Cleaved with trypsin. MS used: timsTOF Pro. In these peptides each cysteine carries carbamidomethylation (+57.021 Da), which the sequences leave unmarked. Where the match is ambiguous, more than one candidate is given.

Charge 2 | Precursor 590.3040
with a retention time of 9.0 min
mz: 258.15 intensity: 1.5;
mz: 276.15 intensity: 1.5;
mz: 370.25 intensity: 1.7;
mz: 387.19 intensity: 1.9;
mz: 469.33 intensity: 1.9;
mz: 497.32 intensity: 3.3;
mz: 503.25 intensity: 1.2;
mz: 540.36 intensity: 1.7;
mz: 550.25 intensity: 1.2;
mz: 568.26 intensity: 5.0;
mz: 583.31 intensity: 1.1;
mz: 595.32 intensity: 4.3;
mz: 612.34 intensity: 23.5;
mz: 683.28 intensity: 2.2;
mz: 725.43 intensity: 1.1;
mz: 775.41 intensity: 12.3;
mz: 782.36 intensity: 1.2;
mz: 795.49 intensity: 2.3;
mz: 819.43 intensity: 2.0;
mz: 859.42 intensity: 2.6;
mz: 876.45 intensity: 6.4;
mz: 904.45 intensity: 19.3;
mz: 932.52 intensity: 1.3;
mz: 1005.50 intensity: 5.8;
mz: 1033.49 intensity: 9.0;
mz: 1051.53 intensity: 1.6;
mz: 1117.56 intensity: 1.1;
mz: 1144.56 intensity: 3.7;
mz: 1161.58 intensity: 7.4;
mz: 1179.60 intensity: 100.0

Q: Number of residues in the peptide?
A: Its length is 9 residues.

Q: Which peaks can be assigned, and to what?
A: 276.15 y2, 568.26 y4, 683.28 y5, 782.36 y6, 497.32 b4, 612.34 b5, 775.41 b6, 904.45 b7, 1033.49 b8, 258.15 y2-18, 387.19 y3-18, 550.25 y4-18, 1005.50 y8-18, 503.25 y8-18^2+, 595.32 b5-17, 370.25 a3, 469.33 a4, 876.45 a7, 1179.60 p

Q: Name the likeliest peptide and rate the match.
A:
1. RQLVDYEEK, 99%